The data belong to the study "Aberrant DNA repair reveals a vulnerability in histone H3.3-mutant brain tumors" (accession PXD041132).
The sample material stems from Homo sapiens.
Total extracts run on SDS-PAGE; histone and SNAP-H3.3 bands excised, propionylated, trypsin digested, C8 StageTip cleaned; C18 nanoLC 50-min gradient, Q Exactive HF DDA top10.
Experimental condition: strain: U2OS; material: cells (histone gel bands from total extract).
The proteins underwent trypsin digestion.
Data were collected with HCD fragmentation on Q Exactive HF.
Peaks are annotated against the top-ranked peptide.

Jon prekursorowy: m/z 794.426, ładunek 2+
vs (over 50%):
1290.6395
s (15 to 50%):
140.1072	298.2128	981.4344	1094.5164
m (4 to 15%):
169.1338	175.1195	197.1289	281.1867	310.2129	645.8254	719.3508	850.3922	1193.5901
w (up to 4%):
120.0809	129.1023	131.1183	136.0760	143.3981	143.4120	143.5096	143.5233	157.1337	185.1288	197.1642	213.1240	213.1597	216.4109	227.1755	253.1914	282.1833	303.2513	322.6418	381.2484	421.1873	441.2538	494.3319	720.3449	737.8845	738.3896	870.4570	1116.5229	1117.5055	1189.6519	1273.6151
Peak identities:
169.1338	PV-28 internal
175.1195	y1
197.1289	PV internal
213.1597	VL internal
281.1867	b2-17
282.1833	K(prop)P internal
298.2128	b2
310.2129	PVL internal
381.2484	K(prop)PV internal
421.1873	y3
441.2538	PVLM internal
494.3319	b4
645.8254	y10^2
719.3508	y5
737.8845	y11^2
738.3896	y11^2 M+1
850.3922	y6
981.4344	y7
1094.5164	y8
1193.5901	y9
1273.6151	y10-17
1290.6395	y10
Putative peptide: IK(prop)PVLMMNK(prop)MDR, probable, 90%
Formula: C69H122N18O18S3
Calculated mass: 1586.8347 Da
Neutral mass: 1586.837 Da
Order not shown by the fragments: N8-K9, M10-D11